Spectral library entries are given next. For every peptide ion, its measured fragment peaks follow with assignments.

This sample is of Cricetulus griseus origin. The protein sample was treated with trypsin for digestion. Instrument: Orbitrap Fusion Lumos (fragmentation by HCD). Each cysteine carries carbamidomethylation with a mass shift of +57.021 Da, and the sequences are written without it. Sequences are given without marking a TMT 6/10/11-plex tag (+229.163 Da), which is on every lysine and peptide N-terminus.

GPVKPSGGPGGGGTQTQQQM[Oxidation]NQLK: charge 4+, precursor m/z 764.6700
178.263 [25]  195.077 [11]
212.103 [15] [int GGP]  230.114 [15] [int TQ]
230.170 [59] [cleaved tag]  239.114 [9]
240.098 [16]  257.125 [11] [int QQ]
287.192 [14] [b1]  376.277 [100] [y1]
420.789 [62] [b4 2+]  455.318 [9] [a3]
483.314 [12] [b3]  489.361 [80] [y2]
512.832 [10] [b6 2+]  569.854 [48] [b8 2+]
600.392 [15] [y3-NH3]  617.419 [31] [y3]
646.891 [23] [b10 2+]  675.401 [30] [b11 2+]
703.912 [31] [b12 2+]  704.414 [35] [b12 2+ iso1]
714.436 [11] [y4-NH3]  718.927 [9]
731.462 [49] [y4]  732.423 [45] [b13 2+]
732.925 [57] [b13 2+ iso1]  760.939 [11]
761.439 [12]  768.949 [27]
769.451 [32]  773.942 [20] [b14-H2O 2+]
774.443 [25] [b14-H2O 2+ iso1]  782.948 [47] [b14 2+]
783.449 [53] [b14 2+ iso1]  791.460 [14]
791.962 [20]  812.577 [8] [a4]
814.499 [28] [y5-CH4SO]  825.466 [9]
832.979 [13]  833.481 [22]
837.971 [9] [b15-H2O 2+]  838.472 [14] [b15-H2O 2+ iso1]
840.572 [35] [b4]  846.976 [42] [b15 2+]
847.478 [62] [b15 2+ iso1]  875.494 [9]
875.998 [10]  878.498 [12] [y5]
884.004 [13]  888.495 [15] [b16-H2O 2+]
888.996 [24] [b16-H2O 2+ iso1]  897.502 [18] [b16 2+]
898.002 [22] [b16 2+ iso1]  906.515 [10]
925.532 [15]  942.557 [17] [y6-CH4SO]
953.025 [12] [b17-NH3 2+]  961.530 [10] [b17 2+]
962.031 [18] [b17 2+ iso1]  1053.591 [9]
1070.616 [8] [y7-CH4SO]  1138.699 [10] [b8]
Conf.: 99%

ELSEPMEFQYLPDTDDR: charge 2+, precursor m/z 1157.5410
120.081 [5] [imm(F)]  158.092 [8] [y1-NH3]
175.119 [60] [y1]  178.256 [4]
178.262 [82]  188.159 [4]
201.106 [7] [int PM-CO]  213.087 [6] [int PD]
229.100 [5] [int PM]  230.170 [46] [cleaved tag]
273.119 [11] [y2-NH3]  276.134 [9] [int FQ]
290.146 [100] [y2]  294.952 [9]
314.135 [4] [int SEP]  331.218 [37] [a1]
332.109 [4] [int DTD]  358.143 [18] [int EPM]
359.213 [81] [b1]  388.146 [6] [y3-NH3]
393.216 [7]  405.174 [10] [y3]
429.160 [7] [int PDTD]  444.302 [21] [a2]
472.297 [41] [b2]  489.194 [6] [y4-NH3]
505.213 [8] [int PMEF]  506.220 [48] [y4]
515.340 [5]  522.237 [6]
531.335 [9] [a3]  541.319 [10] [b3-H2O]
544.188 [8] [int PDTDD]  559.329 [47] [b3]
604.219 [6] [y5-NH3]  621.244 [5] [y5]
633.271 [12] [int PMEFQ]  660.377 [43] [a4]
670.362 [11] [b4-H2O]  688.371 [68] [b4]
701.274 [11] [y6-NH3]  718.300 [33] [y6]
785.424 [10] [b5]  796.334 [12] [int PMEFQY]
831.383 [6] [y7]  916.463 [14] [b6]
994.447 [13] [y8]  1017.511 [8] [a7]
1045.507 [35] [b7]  1122.509 [8] [y9]
1192.577 [15] [b8]  1209.603 [4]
1269.576 [20] [y10]  1292.636 [4] [a9]
1302.625 [5] [b9-H2O]  1320.637 [24] [b9]
1398.622 [5] [y11]  1455.702 [4] [a10]
1483.698 [9] [b10]  1529.662 [5] [y12]
1626.713 [52] [y13]  1842.787 [8] [y15]
1955.865 [7] [y16]  1991.420 [9]
Conf.: 99%

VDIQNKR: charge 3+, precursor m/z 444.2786
133.043 [12]  158.092 [6] [y1-NH3]
173.150 [5]  175.119 [28] [y1]
178.259 [24]  178.266 [5]
183.149 [6]  186.153 [4]
188.160 [5]  201.123 [6]
229.167 [5]  230.170 [100] [cleaved tag]
248.181 [31]  291.173 [13]
301.244 [10] [a1]  306.180 [4]
329.239 [14] [b1]  331.218 [6]
343.255 [6]  345.197 [5]
367.229 [9]  367.727 [14]
372.282 [5]  376.276 [26]
381.724 [9]  386.260 [4]
434.617 [5]  436.255 [41]
450.253 [19]  473.328 [10]
474.267 [4]  484.764 [12]
487.308 [7]  501.799 [5] [y6 2+]
505.319 [26]  515.350 [5] [y2-NH3]
516.271 [13]  539.339 [4] [b3-H2O]
551.333 [4]  557.350 [12] [b3]
574.375 [4]  578.340 [4]
579.843 [5]  586.850 [6]
587.350 [23]  587.882 [4]
588.885 [5]  589.383 [8]
618.403 [9]  629.393 [8] [y3-NH3]
685.408 [7] [b4]  715.456 [4]
717.385 [4]  730.434 [11]
732.446 [8]  740.425 [5]
757.451 [5] [y4-NH3]  799.452 [4] [b5]
816.478 [6]  1003.562 [4]
1016.564 [15]  1020.589 [13]
1022.584 [8]  1023.641 [4]
Conf.: 95%

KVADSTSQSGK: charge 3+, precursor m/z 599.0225
155.126 [5]  173.150 [6]
175.119 [7]  178.259 [19]
178.265 [8]  230.170 [65] [cleaved tag]
248.181 [21]  280.220 [13]
294.218 [12] [b1 2+]  329.755 [18]
338.183 [14]  343.753 [10] [b2 2+]
365.274 [8]  376.276 [13] [y1]
379.271 [12] [b3 2+]  400.791 [13]
433.297 [30] [y2]  436.784 [100] [b4 2+]
466.302 [9]  480.300 [15] [b5 2+]
508.812 [5]  516.335 [5]
516.826 [16]  520.329 [55] [y3]
521.818 [6] [b6-H2O 2+]  530.824 [13] [b6 2+]
538.262 [9]  560.342 [11]
565.334 [11] [b7-H2O 2+]  574.340 [9] [b7 2+]
582.853 [11]  587.429 [9] [b1]
593.349 [15] [precursor-NH3 3+]  624.371 [5]
629.364 [9] [b8-H2O 2+]  630.354 [13]
638.370 [11] [b8 2+]  648.387 [13] [y4]
682.385 [4]  715.438 [8]
717.443 [5]  718.443 [10]
730.393 [9]  735.419 [22] [y5]
783.449 [5]  811.962 [5]
812.460 [9]  818.967 [9]
819.467 [17]  820.418 [5]
820.471 [22]  820.971 [28]
821.920 [7]  836.467 [7] [y6]
872.560 [17] [b4]  881.485 [6]
923.499 [24] [y7]  959.591 [5] [b5]
1038.525 [7] [y8]  1060.641 [6] [b6]
1109.563 [8] [y9]  1147.672 [4] [b7]
1208.633 [8] [y10]  1486.817 [10]
Conf.: 99%